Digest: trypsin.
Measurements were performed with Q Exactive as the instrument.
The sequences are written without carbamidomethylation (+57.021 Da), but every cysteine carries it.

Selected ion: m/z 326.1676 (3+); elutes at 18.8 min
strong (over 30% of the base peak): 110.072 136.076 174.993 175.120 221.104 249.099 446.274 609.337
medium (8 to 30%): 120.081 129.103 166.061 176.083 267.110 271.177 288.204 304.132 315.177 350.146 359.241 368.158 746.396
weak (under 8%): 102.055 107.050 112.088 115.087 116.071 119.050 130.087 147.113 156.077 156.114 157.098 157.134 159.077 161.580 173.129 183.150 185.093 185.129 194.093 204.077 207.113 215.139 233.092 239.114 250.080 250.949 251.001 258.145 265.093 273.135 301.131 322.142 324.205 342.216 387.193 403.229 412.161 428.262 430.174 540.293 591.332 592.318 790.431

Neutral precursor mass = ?
975.481 Da, calculated as (m/z − 1.00728) × 3.

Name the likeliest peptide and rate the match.
TEHYSAIR
How sure: firm
Close rivals: none in contention

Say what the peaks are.
175.120,y1
288.204,y2
359.241,y3
446.274,y4
609.337,y5
746.396,y6
368.158,b3
271.177,y2-NH3
342.216,y3-NH3
428.262,y4-H2O
591.332,y5-H2O
350.146,b3-H2O
157.134,int. AI-CO
159.077,int. SA
185.129,int. AI
239.114,int. EH-CO
249.099,int. EH-H2O
267.110,int. EH
273.135,int. HY-CO
301.131,int. HY
304.132,int. YSA-H2O
322.142,int. YSA
412.161,int. EHY-H2O
430.174,int. EHY
102.055,E immonium
110.072,H immonium
112.088,R-NH3 immonium
136.076,Y immonium

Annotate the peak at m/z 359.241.
The peak at m/z 359.241 comes from y3, that is, the last 3 residues (AIR), charge 1+.

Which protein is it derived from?
Isochorismatase family protein (FUT82_14095, A0AAE6IW25, Treponema phagedenis), residues 162 to 169 (shared; other genes: 1).